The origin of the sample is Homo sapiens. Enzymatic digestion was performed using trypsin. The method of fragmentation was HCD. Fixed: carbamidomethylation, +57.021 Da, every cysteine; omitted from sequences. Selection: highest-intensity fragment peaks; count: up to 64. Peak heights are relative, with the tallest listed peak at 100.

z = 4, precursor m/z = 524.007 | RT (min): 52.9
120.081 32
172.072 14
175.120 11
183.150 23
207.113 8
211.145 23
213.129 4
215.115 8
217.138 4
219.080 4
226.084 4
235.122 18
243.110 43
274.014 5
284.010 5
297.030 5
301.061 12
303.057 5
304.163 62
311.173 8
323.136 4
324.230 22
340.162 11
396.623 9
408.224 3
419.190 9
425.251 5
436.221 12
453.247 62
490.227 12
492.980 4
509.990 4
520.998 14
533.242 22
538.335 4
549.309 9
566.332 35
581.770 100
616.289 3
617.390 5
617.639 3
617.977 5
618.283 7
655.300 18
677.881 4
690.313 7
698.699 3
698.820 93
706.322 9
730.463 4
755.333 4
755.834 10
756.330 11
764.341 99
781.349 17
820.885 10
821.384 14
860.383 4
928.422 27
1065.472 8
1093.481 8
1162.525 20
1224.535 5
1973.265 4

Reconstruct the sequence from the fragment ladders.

Neutral precursor mass: 2091.999 Da, from m/z 524.007 at charge 4+.

y-ion series, C-terminus onward, starting at 19.018 (water plus a proton):
y1 175.120: +156.102 = R
y2 304.163: +129.043 = E
y3 419.190: +115.027 = D
y4 490.227: +71.037 = A
y5 618.283: +128.056 = Q
y6 781.349: +163.066 = Y
y7 928.422: +147.073 = F
y8 1065.472: +137.050 = H
y9 1162.525: +97.053 = P
Intact peptide (MH+) less the final y ion: 930.48 = a gap, left open

b ladder, starting at 1.007 for a proton, read from the N-terminus:
b2 172.072: +171.065 = possibly G + N
b3 243.110: +71.038 = A
b4 340.162: +97.052 = P
b5 453.247: +113.085 = L/I
b6 566.332: +113.085 = L/I

Given the precursor mass, the b ion at 566.332 and the y ion at 1162.525 break bonds that are 365.16 apart: a gap, left open

These singly charged ions give only part of the sequence: <171.065>APLL<365.16>PHFYQADER. Mass does not tell L from I, so L stands for either.

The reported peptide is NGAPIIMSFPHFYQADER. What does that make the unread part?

171.065 = NG (calculated 171.064)
365.16 = MSF (calculated 365.141)
Its calculated mass is 2091.984 Da, and the precursor gives 2091.999.

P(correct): 99%
Annotation: 120.081 imm F | 172.072 b2 | 175.120 y1 | 183.150 internal PI-CO | 211.145 internal PI | 215.115 a3 | 219.080 internal MS | 226.084 b3-NH3 | 235.122 internal PH | 243.110 b3 | 304.163 y2 | 323.136 b4-NH3 | 324.230 internal PII | 340.162 b4 | 419.190 y3 | 425.251 a5 | 436.221 b5-NH3 | 453.247 b5 | 490.227 y4 | 533.242 y8^2 | 538.335 a6 | 549.309 b6-NH3 | 566.332 b6 | 581.770 y9^2 | 617.639 y15^3 | 617.977 y15^3 13C | 618.283 y5 | 655.300 y10^2 | 690.313 y11-NH3^2 | 698.820 y11^2 | 755.333 y12-H2O^2 | 755.834 y12-NH3^2 | 756.330 y12-NH3^2 13C | 764.341 y12^2 | 781.349 y6 | 820.885 y13^2 | 821.384 y13^2 13C | 928.422 y7 | 1065.472 y8 | 1162.525 y9